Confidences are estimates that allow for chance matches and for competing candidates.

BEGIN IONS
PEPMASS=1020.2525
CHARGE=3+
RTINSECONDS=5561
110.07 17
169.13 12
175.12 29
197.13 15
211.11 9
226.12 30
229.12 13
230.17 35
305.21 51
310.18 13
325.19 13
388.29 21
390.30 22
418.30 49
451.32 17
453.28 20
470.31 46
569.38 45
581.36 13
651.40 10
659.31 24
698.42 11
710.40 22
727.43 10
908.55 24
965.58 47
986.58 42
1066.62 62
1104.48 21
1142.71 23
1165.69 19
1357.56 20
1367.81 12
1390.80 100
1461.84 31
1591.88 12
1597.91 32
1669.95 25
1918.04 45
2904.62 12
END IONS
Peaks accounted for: {"175.12": "y1", "470.31": "y4", "569.38": "y5", "698.42": "y6", "908.55": "y8", "965.58": "y9", "1066.62": "y10", "1165.69": "y11", "1390.80": "y13", "1461.84": "y14", "418.30": "b1", "581.36": "b2", "710.40": "b3", "1142.71": "b4", "1367.81": "b6", "1597.91": "b8", "453.28": "y4-NH3", "390.30": "a1", "169.13": "internal VP-CO", "197.13": "internal VP", "211.11": "internal EV-H2O", "226.12": "internal PQ", "229.12": "internal EV", "325.19": "internal PQV", "305.21": "whole tag"}
Proposed sequence: [+304.2071]-IYEK[+304.2071]PQTEAPQVTGPIEVPVVR, confident
PTMs: a TMTpro tag on the N-terminus and a TMTpro tag on K4
Molecular formula: C127[13C]14H230N30[15N]4O40
Theoretical neutral mass: 3057.7360 Da
Intensity explained: 70%
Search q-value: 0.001
Species: Mus musculus
Cleavage: one end was not made by the enzyme
Residues the ladder does not order: P5-Q6, T7-E8, P10-Q11, P15-I16, P19-V21

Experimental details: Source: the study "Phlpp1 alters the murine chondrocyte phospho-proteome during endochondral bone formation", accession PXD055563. Source organism: Mus musculus. Peptides were generated by digestion with trypsin. Acquisition instrument: Orbitrap Fusion Lumos.